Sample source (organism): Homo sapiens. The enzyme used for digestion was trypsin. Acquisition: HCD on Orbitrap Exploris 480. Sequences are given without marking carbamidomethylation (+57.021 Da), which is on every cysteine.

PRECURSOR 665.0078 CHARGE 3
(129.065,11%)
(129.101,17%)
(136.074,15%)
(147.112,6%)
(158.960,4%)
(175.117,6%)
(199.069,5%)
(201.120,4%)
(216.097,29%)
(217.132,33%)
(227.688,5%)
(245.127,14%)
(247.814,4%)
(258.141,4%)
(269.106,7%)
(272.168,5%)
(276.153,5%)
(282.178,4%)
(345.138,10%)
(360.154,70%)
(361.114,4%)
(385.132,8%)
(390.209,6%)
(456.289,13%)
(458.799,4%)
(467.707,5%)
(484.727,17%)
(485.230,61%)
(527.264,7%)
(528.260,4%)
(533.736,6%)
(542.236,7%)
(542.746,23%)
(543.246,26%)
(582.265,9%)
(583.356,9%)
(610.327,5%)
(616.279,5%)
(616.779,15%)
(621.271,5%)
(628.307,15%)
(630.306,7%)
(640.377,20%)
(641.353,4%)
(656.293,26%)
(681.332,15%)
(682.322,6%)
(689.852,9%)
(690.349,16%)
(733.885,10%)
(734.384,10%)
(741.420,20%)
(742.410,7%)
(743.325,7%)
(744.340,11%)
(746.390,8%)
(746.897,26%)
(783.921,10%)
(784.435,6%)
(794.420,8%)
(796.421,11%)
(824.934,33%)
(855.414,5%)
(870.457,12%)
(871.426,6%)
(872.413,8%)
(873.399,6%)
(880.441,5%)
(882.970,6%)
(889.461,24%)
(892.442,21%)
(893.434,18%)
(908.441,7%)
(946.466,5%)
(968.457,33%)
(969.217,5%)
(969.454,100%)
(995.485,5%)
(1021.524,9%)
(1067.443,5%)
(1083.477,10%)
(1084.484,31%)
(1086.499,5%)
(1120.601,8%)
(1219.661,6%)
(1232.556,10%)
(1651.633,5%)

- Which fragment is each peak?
  147.11 y(1) +K; 276.15 y(2) +E; 893.43 y(7); 1021.52 y(8) +K; 1120.60 y(9) +V; 1219.66 y(10) +V; 610.33 y(10)(2+); 690.35 y(11)(2+) +C; 746.90 y(12)(2+) +L; 796.42 y(13)(2+) +V; 824.93 y(14)(2+) +G; 889.46 y(15)(2+) +E; 946.47 y(16)(2+) +N; 216.10 b(2) +TN; 345.14 b(3) +E; 873.40 b(8); 129.10 y(1)-H2O; 258.14 y(2)-H2O; 681.33 y(11)-H2O(2+); 880.44 y(15)-H2O(2+); 199.07 b(2)-NH3; 385.13 b(4)-NH3; 855.41 b(8)-H2O; 136.07 Y immonium

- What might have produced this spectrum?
  TNEGVLCVVKPLN(deam)YEEK (confidence 90%)

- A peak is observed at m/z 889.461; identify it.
  The signal at m/z 889.461 is annotated y(15)(2+): the last 15 residues (EGVLCVVKPLNYEEK), charge 2+.

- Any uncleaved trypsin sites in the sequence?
  None were missed.